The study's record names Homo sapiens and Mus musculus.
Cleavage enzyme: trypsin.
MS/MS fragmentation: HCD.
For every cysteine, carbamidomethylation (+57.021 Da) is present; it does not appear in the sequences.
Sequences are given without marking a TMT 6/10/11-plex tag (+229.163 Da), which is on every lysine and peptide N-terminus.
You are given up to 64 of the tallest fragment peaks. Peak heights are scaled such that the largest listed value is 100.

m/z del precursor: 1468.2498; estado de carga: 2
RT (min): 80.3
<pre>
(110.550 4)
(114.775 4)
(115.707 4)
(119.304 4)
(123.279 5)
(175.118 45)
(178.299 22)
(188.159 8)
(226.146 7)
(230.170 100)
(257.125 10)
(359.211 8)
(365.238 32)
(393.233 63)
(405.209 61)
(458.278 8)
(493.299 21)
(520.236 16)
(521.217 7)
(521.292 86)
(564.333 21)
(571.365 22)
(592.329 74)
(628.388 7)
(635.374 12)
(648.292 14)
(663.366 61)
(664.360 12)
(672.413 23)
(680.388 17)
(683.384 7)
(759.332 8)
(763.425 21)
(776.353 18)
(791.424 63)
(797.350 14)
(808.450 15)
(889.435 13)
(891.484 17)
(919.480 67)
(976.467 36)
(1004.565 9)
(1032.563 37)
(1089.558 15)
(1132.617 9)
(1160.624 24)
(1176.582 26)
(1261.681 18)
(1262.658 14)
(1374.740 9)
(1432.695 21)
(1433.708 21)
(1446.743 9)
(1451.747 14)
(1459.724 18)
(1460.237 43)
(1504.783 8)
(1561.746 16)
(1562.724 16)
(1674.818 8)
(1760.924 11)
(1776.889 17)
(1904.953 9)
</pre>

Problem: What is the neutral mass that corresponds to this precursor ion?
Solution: Taking the proton mass 1.00728 off the m/z and then multiplying by 2 gives 2934.485 Da.

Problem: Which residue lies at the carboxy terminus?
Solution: Arginine (R).

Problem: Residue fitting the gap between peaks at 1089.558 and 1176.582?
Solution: The gap is 87.024, which matches serine (S), residue mass 87.032.

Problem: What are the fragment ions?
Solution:
y1 +R: 175.12
y3 +TE: 405.21
y4 +D: 520.24
y5 +Q: 648.29
y6 +Q: 776.35
y7 +L: 889.44
y8 +S: 976.47
y9 +I: 1089.56
y10 +S: 1176.58
y12 +QQ: 1432.70
y13 +E: 1561.75
y14 +L: 1674.82
b1 +Y: 393.23
b2 +Q: 521.29
b3 +A: 592.33
b4 +A: 663.37
b5 +Q: 791.42
b6 +Q: 919.48
b7 +L: 1032.56
b8 +Q: 1160.62
b9 +T: 1261.68
y6-NH3: 759.33
a1: 365.24
a2: 493.30
a3: 564.33
a4: 635.37
a5: 763.43
a6: 891.48
a7: 1004.57
parent-NH3++: 1459.72
internal-QQ: 257.13
cleaved tag: 230.17
y12 M+1: 1433.71
parent-NH3++ M+1: 1460.24

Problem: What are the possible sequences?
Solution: YQAAQQLQTLEQQSISLQQDTER (confidence 99%)

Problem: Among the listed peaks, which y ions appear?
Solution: y1, y3, y4, y5, y6, y7, y8, y9, y10, y12, y13 and y14.

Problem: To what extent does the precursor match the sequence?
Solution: Calculation gives m/z 1468.2516, hence an error of -1.2 ppm.

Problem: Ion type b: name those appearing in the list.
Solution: b1, b2, b3, b4, b5, b6, b7, b8 and b9.